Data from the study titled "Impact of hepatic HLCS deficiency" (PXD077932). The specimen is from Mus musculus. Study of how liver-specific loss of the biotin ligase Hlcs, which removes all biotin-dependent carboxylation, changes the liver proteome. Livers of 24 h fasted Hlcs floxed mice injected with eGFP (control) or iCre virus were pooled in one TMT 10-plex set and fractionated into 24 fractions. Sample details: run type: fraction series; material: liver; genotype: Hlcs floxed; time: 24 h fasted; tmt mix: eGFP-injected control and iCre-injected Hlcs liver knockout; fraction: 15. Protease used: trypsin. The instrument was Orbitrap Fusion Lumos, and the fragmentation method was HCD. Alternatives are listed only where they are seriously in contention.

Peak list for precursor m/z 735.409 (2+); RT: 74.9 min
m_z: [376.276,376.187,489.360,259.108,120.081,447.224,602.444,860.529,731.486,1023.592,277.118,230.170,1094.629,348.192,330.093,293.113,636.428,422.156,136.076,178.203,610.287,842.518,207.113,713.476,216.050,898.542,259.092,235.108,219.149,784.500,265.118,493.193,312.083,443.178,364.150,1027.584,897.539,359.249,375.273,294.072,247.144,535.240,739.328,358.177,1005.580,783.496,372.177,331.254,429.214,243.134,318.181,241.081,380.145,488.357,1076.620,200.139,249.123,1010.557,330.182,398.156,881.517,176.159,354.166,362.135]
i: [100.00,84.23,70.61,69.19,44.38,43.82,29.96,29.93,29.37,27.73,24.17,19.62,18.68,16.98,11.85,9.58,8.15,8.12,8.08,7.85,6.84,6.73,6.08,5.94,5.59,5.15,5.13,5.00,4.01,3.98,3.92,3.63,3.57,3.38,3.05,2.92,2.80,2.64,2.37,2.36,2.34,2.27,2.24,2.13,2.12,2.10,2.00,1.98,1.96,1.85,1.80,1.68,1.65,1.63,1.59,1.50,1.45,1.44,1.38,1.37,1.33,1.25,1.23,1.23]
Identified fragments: y1 +K(tmt) at 376.276, y2 +I at 489.360, y3 +L at 602.444, y4 +E at 731.486, y5 +E at 860.529, y6 +Y at 1023.592, y7 +A at 1094.629, b2 +(ac)-SF at 277.118, b3 +V at 376.187, b4 +A at 447.224, b5 +Y at 610.287, b6 +E at 739.328, y1-NH3 at 359.249, y4-H2O at 713.476, y5-H2O at 842.518, y6-H2O at 1005.580, y7-H2O at 1076.620, b2-H2O at 259.108, b3-H2O at 358.177, b4-H2O at 429.214, a2 at 249.123, a3 at 348.192, internal AY-CO at 207.113, internal FV-CO at 219.149, internal AY at 235.108, internal EE-H2O at 241.081, internal EL at 243.134, internal FV at 247.144, internal EE at 259.092, internal YE-CO at 265.118, internal YE at 293.113, internal FVA at 318.181, internal EEL-H2O at 354.166, internal AYE at 364.150, internal EEL at 372.177, internal YEE at 422.156, internal AYEE at 493.193, internal YEEL at 535.240, Imm-F at 120.081, Imm-Y at 136.076, intact tag at 230.170
Sequences that fit:
1. (ac)-SFVAYEELIK(tmt) (0.99)
Formula: C67[13C]4H109N12[15N]O20 | Calculated mass: 1468.8016 Da | Share of listed intensity explained: 90% | Cleavages seen: 8 of 9 | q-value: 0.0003 | Taxon: Mus musculus